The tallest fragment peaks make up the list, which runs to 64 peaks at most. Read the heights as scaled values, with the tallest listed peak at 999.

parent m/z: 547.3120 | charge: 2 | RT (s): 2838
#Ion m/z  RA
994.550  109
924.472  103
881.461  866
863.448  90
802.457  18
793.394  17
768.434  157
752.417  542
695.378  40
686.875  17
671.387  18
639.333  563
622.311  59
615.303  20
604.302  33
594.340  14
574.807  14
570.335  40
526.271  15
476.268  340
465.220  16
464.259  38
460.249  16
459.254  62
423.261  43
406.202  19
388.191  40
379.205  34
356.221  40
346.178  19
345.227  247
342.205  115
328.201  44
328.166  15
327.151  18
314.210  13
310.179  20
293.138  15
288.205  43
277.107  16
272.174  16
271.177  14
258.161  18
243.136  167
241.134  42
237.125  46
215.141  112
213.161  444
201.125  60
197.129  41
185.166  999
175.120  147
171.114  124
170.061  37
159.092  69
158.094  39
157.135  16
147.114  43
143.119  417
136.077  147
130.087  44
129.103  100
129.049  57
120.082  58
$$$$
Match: VLELYMGIR (99%)
Chemical formula: C50H84N12O13S
Calculated mass: 1092.6002 Da
Matched intensity: 80%
Species: Homo sapiens
Ion assignments: 136.08 -> Imm-Y, 143.12 -> int(GI-CO), 158.09 -> y1-NH3, 171.11 -> int(GI), 175.12 -> y1, 185.17 -> a2, 213.16 -> b2, 215.14 -> int(LE-CO), 243.14 -> int(LE), 271.18 -> y2-NH3, 288.21 -> y2, 314.21 -> a3, 328.20 -> y3-NH3, 342.21 -> b3, 345.23 -> y3, 356.22 -> int(LEL), 388.19 -> int(ELY-H2O), 406.20 -> int(ELY), 465.22 -> int(LYMG), 476.27 -> y4, 622.31 -> y5-NH3, 639.33 -> y5, 752.42 -> y6, 863.45 -> y7-H2O, 881.46 -> y7, 994.55 -> y8

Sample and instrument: Source species: Homo sapiens. Ion dissociation was performed by HCD.